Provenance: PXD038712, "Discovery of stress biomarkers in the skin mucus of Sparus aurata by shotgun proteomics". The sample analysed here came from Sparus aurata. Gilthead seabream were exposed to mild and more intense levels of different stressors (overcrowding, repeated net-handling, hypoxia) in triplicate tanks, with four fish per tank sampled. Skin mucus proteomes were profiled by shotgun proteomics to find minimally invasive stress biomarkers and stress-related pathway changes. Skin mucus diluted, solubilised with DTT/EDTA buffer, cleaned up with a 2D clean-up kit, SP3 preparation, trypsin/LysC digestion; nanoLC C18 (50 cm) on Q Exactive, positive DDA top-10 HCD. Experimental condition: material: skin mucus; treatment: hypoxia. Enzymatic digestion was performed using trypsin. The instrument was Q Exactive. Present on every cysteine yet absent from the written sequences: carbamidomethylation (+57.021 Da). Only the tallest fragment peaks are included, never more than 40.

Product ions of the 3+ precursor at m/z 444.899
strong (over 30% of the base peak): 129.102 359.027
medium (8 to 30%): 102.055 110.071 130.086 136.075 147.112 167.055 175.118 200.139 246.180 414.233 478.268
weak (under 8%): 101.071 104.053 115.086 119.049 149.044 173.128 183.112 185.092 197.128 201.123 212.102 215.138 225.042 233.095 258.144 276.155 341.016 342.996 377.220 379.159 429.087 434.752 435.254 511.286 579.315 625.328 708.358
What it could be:
#1 AKVDPNETTMVK (near certain, 99%)
PTMs: none
Bonds covered: 9 of 11
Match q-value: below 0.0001
Protein match: SUMO-activating enzyme subunit 1 (SAE1, A0A671WGM5)
Protein's organism: Sparus aurata
Measured neutral mass: 1331.675 Da
Identified fragments:
102.055 → immonium E
104.053 → immonium M
129.102 → y1-H2O+
130.086 → y1-NH3+
147.112 → y1+
183.112 → b2-NH3+
200.139 → b2+
246.180 → y2+
377.220 → y3+
414.233 → b4+
478.268 → y4+
511.286 → b5+
579.315 → y5+
625.328 → b6+
708.358 → y6+